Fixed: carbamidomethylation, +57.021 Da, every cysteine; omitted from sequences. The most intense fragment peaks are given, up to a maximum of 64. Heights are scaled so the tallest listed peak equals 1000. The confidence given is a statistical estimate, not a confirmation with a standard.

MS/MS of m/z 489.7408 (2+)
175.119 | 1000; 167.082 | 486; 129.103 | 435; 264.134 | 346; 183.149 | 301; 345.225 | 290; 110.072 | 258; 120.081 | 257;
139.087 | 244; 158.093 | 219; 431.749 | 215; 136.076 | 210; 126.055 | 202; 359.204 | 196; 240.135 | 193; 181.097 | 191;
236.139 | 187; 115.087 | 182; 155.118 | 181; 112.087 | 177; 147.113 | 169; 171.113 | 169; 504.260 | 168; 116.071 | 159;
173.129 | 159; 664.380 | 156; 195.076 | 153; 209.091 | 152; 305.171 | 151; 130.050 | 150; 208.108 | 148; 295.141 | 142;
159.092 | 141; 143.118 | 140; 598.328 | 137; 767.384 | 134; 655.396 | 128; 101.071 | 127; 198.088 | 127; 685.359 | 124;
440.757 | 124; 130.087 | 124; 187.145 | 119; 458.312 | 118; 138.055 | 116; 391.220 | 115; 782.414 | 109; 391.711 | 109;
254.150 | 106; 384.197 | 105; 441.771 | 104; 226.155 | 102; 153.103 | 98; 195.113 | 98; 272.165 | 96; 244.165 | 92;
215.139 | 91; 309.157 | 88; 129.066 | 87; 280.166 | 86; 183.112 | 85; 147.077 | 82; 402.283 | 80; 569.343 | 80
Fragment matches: a1 (101.071), imm. R-NH3 (112.087), y1-NH3 (158.093), y1 (175.119), b2-H2O (208.108), b2-NH3 (209.091), b3-H3PO4 (295.141), y3 (345.225), parent-H3PO4 2+ (440.757), y4 (458.312), y5-NH3 (569.343), y6-H3PO4 (655.396)
Leading candidate: QPS(ph)QLGLR, 99%
Modifications: phosphorylation on S3; Chemical formula: C38H68N13O15P; Share of listed intensity explained: 24%; Bonds covered: 3 of 7; From protein: Regulatory protein ral2 (NCU06030, V5ILG5); Position in protein: 68-75; Organism: Neurospora crassa; Precursor neutral mass: 977.467 Da

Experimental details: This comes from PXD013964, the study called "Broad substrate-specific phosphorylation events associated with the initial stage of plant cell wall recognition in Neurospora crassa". In terms of species, the sample is from Neurospora crassa. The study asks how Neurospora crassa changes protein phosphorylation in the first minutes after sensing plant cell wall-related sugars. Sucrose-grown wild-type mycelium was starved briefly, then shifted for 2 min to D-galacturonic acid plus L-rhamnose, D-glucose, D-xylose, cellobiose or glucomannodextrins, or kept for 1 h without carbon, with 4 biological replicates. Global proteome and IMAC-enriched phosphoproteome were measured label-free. Peptides were generated by digestion with trypsin. Acquired on Q Exactive.